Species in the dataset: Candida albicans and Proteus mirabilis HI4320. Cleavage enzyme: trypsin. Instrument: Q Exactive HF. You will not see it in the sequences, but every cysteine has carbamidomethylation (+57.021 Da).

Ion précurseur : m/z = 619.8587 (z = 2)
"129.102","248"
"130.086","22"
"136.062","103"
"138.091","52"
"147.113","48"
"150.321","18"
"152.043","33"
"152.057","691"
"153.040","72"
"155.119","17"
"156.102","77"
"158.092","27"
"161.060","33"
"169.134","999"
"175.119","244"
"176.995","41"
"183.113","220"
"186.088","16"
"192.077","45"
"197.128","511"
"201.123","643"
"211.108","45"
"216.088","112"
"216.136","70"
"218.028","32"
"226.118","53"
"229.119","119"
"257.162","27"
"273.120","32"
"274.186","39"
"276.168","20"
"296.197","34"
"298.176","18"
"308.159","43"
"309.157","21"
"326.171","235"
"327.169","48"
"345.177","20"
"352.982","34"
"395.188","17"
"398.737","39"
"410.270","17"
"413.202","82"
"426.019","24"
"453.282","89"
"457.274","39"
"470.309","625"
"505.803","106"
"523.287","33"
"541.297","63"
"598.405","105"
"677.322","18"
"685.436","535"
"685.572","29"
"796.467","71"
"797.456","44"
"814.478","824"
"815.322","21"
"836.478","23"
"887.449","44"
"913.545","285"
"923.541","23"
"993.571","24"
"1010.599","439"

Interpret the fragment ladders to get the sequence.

Precursor record: m/z 619.8587 | charge 2+ | neutral mass 1237.703 Da.

Take water plus a proton (19.018) as the start and read the y series from the C-terminus:
y1 175.119: +156.101 = R
y2 274.186: +99.067 = V
y4 470.309: +196.123 = a gap that may be P + V (this step gives no order)
y5 598.405: +128.096 = K
y6 685.436: +87.031 = S
y7 814.478: +129.042 = E
y8 913.545: +99.067 = V
y9 1010.599: +97.054 = P
Delta (MH+ - last y): 228.11 = a gap that may be D + L/I, or E + V, or M + P (this step gives no order)

b series, read from the N-terminus, starting from a proton (1.007):
b2 229.119: +228.112 = a gap that may be D + L/I, or E + V, or M + P (this step gives no order)
b3 326.171: +97.052 = P

Result: (228.112 Da)PVESK(196.123 Da)VR, incomplete where a mass is shown.

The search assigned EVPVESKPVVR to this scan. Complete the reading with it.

EV accounts for the 228.112 gap (calc. 228.111).
PV accounts for the 196.123 gap (calc. 196.121).
Total: 1237.703 Da calculated, 1237.703 Da from the precursor.

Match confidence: 0.99
Fragment annotation: 175.119 y1, 274.186 y2, 470.309 y4, 598.405 y5, 685.436 y6, 814.478 y7, 913.545 y8, 457.274 y8++, 1010.599 y9, 505.803 y9++, 229.119 b2, 326.171 b3, 158.092 y1-NH3, 257.162 y2-NH3, 453.282 y4-NH3, 796.467 y7-H2O, 797.456 y7-NH3, 398.737 y7-H2O++, 993.571 y9-NH3, 211.108 b2-H2O, 308.159 b3-H2O, 201.123 a2, 298.176 a3, 169.134 internal VP-CO, 197.128 internal VP, 216.136 internal SK, 296.197 internal VPV, 345.177 internal ESK, 413.202 internal PVES, 541.297 internal PVESK